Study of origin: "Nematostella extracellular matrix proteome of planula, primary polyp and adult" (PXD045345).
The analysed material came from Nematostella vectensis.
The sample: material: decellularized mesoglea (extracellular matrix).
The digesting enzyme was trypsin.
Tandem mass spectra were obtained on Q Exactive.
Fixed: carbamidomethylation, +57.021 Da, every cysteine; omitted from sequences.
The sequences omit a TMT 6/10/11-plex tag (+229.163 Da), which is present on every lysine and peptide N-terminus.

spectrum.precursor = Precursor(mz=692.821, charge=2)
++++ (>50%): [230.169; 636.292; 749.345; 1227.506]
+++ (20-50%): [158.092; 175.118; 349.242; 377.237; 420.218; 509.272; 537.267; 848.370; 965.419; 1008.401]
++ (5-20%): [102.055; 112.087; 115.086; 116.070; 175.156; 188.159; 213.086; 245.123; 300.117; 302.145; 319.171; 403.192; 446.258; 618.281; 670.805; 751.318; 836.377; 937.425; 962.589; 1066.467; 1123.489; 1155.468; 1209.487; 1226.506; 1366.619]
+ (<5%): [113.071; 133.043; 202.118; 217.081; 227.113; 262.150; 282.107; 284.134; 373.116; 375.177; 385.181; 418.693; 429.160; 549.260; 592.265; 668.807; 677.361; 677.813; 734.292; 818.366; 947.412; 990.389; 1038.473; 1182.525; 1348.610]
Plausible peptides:
1. FCPDSETGSR - almost certain, 99%
Modified residues: only the fixed ones
Theoretical neutral mass: 1383.6292 Da
Bond coverage: 9 of 9
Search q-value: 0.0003
Protein: Uncharacterized protein (NEMVEDRAFT_v1g244012, A7SAP7)
Species: Nematostella vectensis
Neutral mass: 1383.627 Da
Interpreted peaks: y6 = 636.292; intact tag = 230.169; b4 = 749.345; y4 = 420.218; b2 = 537.267; y1 = 175.118; b1 = 377.237; y8 = 848.370; a1 = 349.242; y9 = 1008.401; y1-NH3 = 158.092; b6 = 965.419; a2 = 509.272; b5 = 836.377; y3-NH3 = 302.145; imm(R-NH3) = 112.087; y2-NH3 = 245.123; a6 = 937.425; y4-NH3 = 403.192; y3 = 319.171; imm(E) = 102.055; internal-PD = 213.086; y6-H2O = 618.281; b7 = 1066.467; internal-PDS = 300.117; b8 = 1123.489; y7 = 751.318; internal-CPD = 373.116; b5-H2O = 818.366; imm(C(cam)) = 133.043; y2 = 262.150; internal-SE = 217.081; internal-PDS-H2O = 282.107; y7-NH3 = 734.292; y5 = 549.260; y9-H2O = 990.389; a7 = 1038.473; internal-PDSE = 429.160; b6-H2O = 947.412